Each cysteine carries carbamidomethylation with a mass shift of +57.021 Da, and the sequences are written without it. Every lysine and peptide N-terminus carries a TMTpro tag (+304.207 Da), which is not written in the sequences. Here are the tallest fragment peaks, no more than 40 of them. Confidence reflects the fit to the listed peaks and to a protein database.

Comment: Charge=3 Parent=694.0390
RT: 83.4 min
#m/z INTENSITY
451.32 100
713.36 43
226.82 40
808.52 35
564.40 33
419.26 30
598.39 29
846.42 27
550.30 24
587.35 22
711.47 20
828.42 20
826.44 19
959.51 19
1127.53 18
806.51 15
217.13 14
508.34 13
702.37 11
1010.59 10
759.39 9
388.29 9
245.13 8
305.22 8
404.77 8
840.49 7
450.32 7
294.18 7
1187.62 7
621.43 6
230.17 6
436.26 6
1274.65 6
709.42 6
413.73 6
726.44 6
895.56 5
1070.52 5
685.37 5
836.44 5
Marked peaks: 451.32 -> y(1) +K; 598.39 -> y(2) +F; 726.44 -> y(3) +Q; 840.49 -> y(4) +N; 1010.59 -> y(6) +GL; 436.26 -> b(1) +M; 550.30 -> b(2) +N; 713.36 -> b(3) +Y; 826.44 -> b(4) +L; 1070.52 -> b(6) +ED; 1127.53 -> b(7) +G; 709.42 -> y(3)-NH3; 685.37 -> a(3); 305.22 -> whole tag
Match: MNYLEDGLNQFK
Estimated confidence: confident, 99%
Mods: only the fixed ones
Monoisotopic mass: 2079.0956 Da
Intensity explained: 42%
Cleavages seen: 10 of 11
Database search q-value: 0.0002
Protein match: Isopenicillin N epimerase (Bd2034, Q6MLH6)
Location: 305-316
Species: Bdellovibrio bacteriovorus

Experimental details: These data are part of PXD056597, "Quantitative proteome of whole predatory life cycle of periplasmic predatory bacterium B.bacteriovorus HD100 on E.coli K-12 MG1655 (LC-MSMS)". Taxonomy: Bdellovibrio bacteriovorus HD100. The sample: strain: HD100 and K-12 MG1655; material: cell pellet; genotype: wild type; medium: Ca/HEPES buffer. The protein sample was treated with trypsin for digestion. Source instrument: Orbitrap Fusion Lumos.